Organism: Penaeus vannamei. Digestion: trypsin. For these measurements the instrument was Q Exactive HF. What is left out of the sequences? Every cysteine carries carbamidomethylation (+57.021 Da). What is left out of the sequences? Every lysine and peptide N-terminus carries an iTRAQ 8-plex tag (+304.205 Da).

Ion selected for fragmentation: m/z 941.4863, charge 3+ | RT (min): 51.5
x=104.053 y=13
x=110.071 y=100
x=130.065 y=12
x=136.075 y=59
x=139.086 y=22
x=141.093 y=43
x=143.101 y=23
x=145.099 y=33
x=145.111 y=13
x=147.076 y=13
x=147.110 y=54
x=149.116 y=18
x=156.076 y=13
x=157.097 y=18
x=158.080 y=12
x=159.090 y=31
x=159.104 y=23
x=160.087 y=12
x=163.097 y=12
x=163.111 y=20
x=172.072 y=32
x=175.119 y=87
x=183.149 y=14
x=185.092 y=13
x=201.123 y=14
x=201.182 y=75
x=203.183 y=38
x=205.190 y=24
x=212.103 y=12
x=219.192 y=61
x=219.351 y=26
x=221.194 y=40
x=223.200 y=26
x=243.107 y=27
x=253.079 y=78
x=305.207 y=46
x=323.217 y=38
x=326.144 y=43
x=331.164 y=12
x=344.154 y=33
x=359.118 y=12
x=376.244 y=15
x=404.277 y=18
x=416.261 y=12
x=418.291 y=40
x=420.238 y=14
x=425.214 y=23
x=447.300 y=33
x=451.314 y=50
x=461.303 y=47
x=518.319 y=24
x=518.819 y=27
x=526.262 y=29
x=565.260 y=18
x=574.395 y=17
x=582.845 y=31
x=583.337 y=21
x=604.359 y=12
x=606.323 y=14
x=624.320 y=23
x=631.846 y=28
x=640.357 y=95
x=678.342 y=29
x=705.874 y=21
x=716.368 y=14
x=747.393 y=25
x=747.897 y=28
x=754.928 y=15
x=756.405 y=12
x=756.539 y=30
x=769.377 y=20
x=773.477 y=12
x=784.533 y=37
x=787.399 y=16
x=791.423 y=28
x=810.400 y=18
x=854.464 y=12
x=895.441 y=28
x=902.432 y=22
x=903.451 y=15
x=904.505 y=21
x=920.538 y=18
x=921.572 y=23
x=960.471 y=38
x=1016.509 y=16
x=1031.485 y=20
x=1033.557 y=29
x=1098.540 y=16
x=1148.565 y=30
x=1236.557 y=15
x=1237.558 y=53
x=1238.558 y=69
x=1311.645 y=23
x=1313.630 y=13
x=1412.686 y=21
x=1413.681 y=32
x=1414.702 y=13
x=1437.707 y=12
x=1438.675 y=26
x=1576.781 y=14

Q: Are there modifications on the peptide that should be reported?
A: None to report.

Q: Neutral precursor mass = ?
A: 2821.437 Da, i.e. (m/z − 1.00728) × 3.

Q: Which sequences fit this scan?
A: RIPIHNEDMTYDELILMMQR (confidence 0.99)

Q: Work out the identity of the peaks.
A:
- immonium H, 110.071
- b8^2+, 640.357
- y1, 175.119
- immonium Y, 136.075
- b5^2+, 461.303
- b4, 784.533
- y11 isotope, 1413.681
- b7^2+, 582.845
- a4, 756.539
- y9, 1148.565
- y8, 1033.557
- y5, 678.342
- y6, 791.423
- b10-NH3^2+, 747.897
- b8-NH3^2+, 631.846
- b12^2+, 895.441
- b6^2+ isotope, 518.819
- b10-H2O^2+, 747.393
- b6^2+, 518.319
- y10, 1311.645
- y7, 904.505
- b9^2+, 705.874
- y11, 1412.686
- y4, 565.260
- b2, 574.395
- b14^2+, 1016.509
- immonium M, 104.053
- y5-NH3^2+, 331.164
- b10^2+, 756.405
- int(NED), 359.118

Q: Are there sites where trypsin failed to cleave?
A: Yes: after R1 (1 in all).